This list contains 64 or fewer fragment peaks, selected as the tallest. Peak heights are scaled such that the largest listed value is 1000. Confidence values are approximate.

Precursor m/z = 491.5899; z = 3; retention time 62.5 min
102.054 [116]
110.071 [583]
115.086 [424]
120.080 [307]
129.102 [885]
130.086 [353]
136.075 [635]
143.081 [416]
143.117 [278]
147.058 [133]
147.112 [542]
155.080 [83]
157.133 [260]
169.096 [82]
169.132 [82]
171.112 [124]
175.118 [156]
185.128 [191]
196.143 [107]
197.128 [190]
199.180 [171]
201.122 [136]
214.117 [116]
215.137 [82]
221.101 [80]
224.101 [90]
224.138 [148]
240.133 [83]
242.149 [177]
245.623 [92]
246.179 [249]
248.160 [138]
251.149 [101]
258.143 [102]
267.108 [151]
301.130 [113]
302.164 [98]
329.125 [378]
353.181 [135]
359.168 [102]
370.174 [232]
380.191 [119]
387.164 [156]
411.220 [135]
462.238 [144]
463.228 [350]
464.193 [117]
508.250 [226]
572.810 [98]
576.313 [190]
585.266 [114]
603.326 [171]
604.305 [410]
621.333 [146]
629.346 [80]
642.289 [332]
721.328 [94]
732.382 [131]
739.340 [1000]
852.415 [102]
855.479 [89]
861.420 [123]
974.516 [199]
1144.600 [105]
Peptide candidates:
#1 QIEHLLPGC(pam)YTK (probable, 90%)
Theoretical neutral mass: 1471.7493 Da; Mass error: -1.0 ppm; Protein: SLC30A5_7 (MEDL_24828, A0A8S3RVP8); Residues: 292-303; Species: Mytilus edulis; Neutral mass: 1471.748 Da
Labelled peaks:
102.054 imm E
110.071 imm H
129.102 y1-H2O
130.086 y1-NH3
136.075 imm Y
147.112 y1
155.080 internal PG
224.138 b2-H2O
242.149 b2
245.623 b4-H2O^2
248.160 y2
251.149 internal HL
267.108 internal EH
302.164 b5-H2O^2
329.125 internal PGC(pam)
353.181 b3-H2O
370.174 y6^2
380.191 internal IEH
411.220 y3
508.250 b4
585.266 y4
603.326 b5-H2O
604.305 b5-NH3
621.333 b5
642.289 y5
721.328 y6-H2O
739.340 y6

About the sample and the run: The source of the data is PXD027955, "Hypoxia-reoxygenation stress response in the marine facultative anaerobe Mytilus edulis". In terms of species, the sample is from Mytilus edulis. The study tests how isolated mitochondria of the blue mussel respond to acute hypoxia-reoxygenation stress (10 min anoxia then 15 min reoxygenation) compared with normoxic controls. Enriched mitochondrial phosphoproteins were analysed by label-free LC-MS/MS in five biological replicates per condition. Conditions of this sample: material: digestive gland mitochondria; extract: phosphoprotein enrichment; treatment: normoxic control. Cleavage enzyme: trypsin. Acquisition instrument: Q Exactive.